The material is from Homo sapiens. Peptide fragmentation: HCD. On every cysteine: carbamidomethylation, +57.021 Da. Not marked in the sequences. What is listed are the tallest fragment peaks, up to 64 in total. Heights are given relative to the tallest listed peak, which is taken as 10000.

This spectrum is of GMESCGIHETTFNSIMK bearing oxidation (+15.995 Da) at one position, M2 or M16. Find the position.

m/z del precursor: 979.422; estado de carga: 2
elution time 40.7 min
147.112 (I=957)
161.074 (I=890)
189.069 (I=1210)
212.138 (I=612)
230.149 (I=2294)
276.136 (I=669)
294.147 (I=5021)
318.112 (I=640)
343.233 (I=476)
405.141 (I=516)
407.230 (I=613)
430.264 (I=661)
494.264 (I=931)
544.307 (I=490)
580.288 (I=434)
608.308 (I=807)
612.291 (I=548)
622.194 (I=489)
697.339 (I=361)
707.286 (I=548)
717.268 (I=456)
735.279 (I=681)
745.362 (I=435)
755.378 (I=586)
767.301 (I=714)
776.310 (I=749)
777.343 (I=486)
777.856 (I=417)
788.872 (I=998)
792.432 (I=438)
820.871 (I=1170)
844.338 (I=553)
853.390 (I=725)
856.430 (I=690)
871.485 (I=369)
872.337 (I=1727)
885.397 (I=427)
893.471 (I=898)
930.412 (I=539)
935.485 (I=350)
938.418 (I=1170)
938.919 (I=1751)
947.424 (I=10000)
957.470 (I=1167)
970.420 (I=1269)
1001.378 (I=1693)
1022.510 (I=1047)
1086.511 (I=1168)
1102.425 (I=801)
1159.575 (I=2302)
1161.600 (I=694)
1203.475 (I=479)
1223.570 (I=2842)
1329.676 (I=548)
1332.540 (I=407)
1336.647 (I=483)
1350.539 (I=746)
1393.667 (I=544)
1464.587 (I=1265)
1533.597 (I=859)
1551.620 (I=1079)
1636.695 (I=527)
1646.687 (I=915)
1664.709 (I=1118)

The fragment evidence, y2 at 294.147, b8 at 872.337 and y10 at 1223.570, agrees with M16 but not with M2. The site is M16, that is, GMESCGIHETTFNSIM(+15.99)K.

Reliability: secure
Annotation:
* 147.112 = y1
* 161.074 = a2
* 189.069 = b2
* 230.149 = y2-64
* 276.136 = y2-18
* 294.147 = y2
* 318.112 = b3
* 343.233 = y3-64
* 405.141 = b4
* 407.230 = y3
* 430.264 = y4-64
* 494.264 = y4
* 544.307 = y5-64
* 580.288 = y10-64^2
* 608.308 = y5
* 612.291 = y10^2
* 622.194 = b6
* 697.339 = y12^2
* 707.286 = a7
* 717.268 = b7-18
* 735.279 = b7
* 755.378 = y6
* 767.301 = b14-18^2
* 776.310 = b14^2
* 788.872 = y14-64^2
* 820.871 = y14^2
* 844.338 = a8
* 853.390 = y15-64^2
* 856.430 = y7
* 872.337 = b8
* 885.397 = y15^2
* 893.471 = y8-64
* 947.424 = parent-64^2
* 957.470 = y8
* 970.420 = parent-18^2
* 1001.378 = b9
* 1022.510 = y9-64
* 1086.511 = y9
* 1102.425 = b10
* 1159.575 = y10-64
* 1203.475 = b11
* 1223.570 = y10
* 1329.676 = y12-64
* 1332.540 = b12-18
* 1336.647 = y11
* 1350.539 = b12
* 1393.667 = y12
* 1464.587 = b13
* 1533.597 = b14-18
* 1551.620 = b14
* 1636.695 = a15
* 1646.687 = b15-18
* 1664.709 = b15